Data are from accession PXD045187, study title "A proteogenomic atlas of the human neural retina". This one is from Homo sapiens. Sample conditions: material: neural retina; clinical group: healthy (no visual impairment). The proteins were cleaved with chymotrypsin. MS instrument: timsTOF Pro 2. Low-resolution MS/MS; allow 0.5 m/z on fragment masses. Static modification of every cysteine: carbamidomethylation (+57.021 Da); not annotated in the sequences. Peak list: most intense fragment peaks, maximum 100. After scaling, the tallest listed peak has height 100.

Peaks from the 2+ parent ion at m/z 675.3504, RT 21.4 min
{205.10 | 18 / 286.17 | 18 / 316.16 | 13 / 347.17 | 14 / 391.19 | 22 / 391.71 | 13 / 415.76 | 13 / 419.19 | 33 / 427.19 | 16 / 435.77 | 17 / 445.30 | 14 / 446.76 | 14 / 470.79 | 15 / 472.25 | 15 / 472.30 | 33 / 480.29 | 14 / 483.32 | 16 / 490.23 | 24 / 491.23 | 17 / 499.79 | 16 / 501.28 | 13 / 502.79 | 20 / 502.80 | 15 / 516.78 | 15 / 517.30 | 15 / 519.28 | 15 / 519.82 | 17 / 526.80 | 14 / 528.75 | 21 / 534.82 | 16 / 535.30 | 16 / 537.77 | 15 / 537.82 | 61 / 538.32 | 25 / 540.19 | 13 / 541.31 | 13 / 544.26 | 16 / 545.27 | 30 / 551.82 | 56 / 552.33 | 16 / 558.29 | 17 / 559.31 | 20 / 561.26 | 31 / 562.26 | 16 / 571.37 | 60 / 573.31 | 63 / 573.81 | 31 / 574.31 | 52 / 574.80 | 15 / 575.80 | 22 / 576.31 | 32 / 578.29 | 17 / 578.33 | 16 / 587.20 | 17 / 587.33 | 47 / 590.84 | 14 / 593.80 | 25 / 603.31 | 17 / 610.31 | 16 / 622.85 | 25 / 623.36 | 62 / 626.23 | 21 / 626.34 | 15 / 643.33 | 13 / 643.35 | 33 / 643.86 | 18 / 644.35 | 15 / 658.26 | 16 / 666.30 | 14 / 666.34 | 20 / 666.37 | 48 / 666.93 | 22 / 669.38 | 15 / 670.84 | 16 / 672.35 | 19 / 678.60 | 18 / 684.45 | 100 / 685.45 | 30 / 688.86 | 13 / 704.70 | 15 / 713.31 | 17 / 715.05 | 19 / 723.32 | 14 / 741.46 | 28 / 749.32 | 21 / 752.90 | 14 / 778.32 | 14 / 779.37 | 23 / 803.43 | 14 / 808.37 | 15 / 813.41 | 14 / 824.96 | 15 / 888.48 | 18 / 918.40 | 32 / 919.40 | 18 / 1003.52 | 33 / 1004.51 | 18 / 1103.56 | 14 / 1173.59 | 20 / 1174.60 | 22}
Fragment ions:
mz,ion
347.17,y(4)
666.30,y(7) +GM[+15.9949]D
779.37,y(8) +I
472.30,b(4)
571.37,b(5) +V
684.45,b(6) +I
741.46,b(7) +G
888.48,b(8) +M[+15.9949]
1003.52,b(9) +D
1173.59,b(11) +VA
587.33,b(11)++
685.45,b(6) M+1
1004.51,b(9) M+1
Putative IDs: {"TEKIVIGM[+15.9949]DVAAS": 0.99}
Calculated monoisotopic mass: 1348.6908 Da | Matched intensity: 20% | Bonds covered: 7 of 12 | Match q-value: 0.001 | Protein match: Gamma-enolase (ENO2, P09104) | Protein positions: 237-249 | Precursor neutral mass: 1348.686 Da | Cleavage: one end was not made by the enzyme | Order taken from the database: T1-I4, V10-A11, A12-S13